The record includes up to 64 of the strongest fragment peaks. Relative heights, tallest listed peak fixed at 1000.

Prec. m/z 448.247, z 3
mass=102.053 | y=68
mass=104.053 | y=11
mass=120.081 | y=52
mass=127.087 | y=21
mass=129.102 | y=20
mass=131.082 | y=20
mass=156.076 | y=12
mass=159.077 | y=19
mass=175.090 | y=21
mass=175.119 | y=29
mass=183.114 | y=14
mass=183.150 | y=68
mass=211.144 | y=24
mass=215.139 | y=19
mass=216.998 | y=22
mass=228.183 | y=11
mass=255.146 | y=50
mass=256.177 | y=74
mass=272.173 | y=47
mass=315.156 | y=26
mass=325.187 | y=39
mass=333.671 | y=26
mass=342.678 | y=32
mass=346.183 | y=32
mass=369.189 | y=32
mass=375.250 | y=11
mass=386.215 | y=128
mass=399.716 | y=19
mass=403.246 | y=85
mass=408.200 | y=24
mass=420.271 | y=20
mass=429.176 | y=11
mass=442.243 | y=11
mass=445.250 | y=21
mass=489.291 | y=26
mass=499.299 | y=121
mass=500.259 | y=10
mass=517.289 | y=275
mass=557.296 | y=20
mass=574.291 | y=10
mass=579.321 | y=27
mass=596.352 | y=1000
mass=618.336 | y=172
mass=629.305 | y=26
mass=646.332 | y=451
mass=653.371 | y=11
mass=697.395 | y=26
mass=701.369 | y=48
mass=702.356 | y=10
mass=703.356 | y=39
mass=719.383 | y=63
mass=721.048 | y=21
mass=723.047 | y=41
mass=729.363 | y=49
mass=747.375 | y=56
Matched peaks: 175.119 = y1, 272.173 = y2, 386.215 = y3, 499.299 = y4, 596.352 = y5, 697.395 = y6, 256.177 = b2, 403.246 = b3, 517.289 = b4, 646.332 = b5, 747.375 = b6, 255.146 = y2-NH3, 369.189 = y3-NH3, 579.321 = y5-NH3, 120.081 = b2-NH3++, 500.259 = b4-NH3, 629.305 = b5-NH3, 315.156 = b5-NH3++, 729.363 = b6-H2O, 228.183 = a2, 375.250 = a3, 489.291 = a4, 618.336 = a5, 719.383 = a6, 442.243 = precursor-H2O+++, 183.150 = int. PI-CO, 211.144 = int. PI, 325.187 = int. PIN
Best match: RVFNETPINPR
Posterior probability: 0.99
Alternative assignments: nothing close
PTMs: none; Chemical formula: C59H95N19O17; Theoretical neutral mass: 1341.7153 Da; Matched intensity: 83%; Cleavages seen: 9 of 10; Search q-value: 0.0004; Protein: Coatomer subunit gamma-1 (COPG1, Q9Y678); Measured neutral mass: 1341.719 Da

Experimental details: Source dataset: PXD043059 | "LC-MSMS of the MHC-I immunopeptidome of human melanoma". The biological material was derived from Homo sapiens. Recorded for this sample: extract: MHC class I immunoprecipitated peptides. The peptides went into the measurement without being digested by a protease. Instrument used: orbitrap.